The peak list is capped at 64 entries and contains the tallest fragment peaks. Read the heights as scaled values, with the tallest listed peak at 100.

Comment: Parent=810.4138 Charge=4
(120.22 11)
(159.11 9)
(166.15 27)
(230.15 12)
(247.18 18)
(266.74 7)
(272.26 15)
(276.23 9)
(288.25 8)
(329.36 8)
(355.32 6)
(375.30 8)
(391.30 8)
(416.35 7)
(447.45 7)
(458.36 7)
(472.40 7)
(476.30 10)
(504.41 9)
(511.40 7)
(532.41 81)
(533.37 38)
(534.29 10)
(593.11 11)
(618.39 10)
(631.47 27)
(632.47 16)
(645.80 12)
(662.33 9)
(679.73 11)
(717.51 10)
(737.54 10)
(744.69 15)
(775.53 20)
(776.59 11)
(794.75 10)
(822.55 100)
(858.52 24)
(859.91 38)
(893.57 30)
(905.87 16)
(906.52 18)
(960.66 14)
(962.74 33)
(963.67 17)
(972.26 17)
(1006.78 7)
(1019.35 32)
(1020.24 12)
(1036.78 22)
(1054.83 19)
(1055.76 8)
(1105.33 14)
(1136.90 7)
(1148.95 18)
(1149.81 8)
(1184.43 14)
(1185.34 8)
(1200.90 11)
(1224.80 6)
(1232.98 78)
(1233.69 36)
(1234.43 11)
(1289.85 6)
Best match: VM[+15.9949]QTWLPASTALLEM[+15.9949]MIFHLPSPHTAQR 50%; alternatively VM[+15.9949]QTWLPASTALLEMM[+15.9949]IFHLPSPHTAQR 45%
Positional isomers that this scan does not fully resolve.
Protein: Elongation factor 2 (LOS1, Q9ASR1)
Taxon: Arabidopsis thaliana
Neutral mass: 3237.626 Da
Peaks accounted for, taking the likeliest candidate: 355.32: y(6)++, 893.57: y(8) +PS, 447.45: y(8)++, 1006.78: y(9) +L, 905.87: y(15)++, 962.74: y(16)++ +L, 1019.35: y(17)++ +L, 1054.83: y(18)++ +A, 1105.33: y(19)++ +T, 1148.95: y(20)++ +S, 1184.43: y(21)++ +A, 1232.98: y(22)++ +P, 822.55: y(22)+++, 859.91: y(23)+++ +L, 247.18: b(2) +VM[+15.9949], 375.30: b(3) +Q, 476.30: b(4) +T, 662.33: b(5) +W, 775.53: b(6) +L, 472.40: b(8)++ +PA, 120.22: Imm-F, 159.11: Imm-W, 776.59: b(6) M+1

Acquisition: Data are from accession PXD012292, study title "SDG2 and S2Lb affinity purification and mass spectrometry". Derived from Arabidopsis thaliana. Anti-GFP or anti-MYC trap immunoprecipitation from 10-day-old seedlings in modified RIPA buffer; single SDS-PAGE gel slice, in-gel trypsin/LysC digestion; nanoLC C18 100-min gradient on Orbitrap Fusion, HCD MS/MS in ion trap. Experimental condition: material: seedlings; time: 10 days old. Cleaved with trypsin. The data come from Orbitrap Fusion. Fragment tolerance: 0.5 m/z.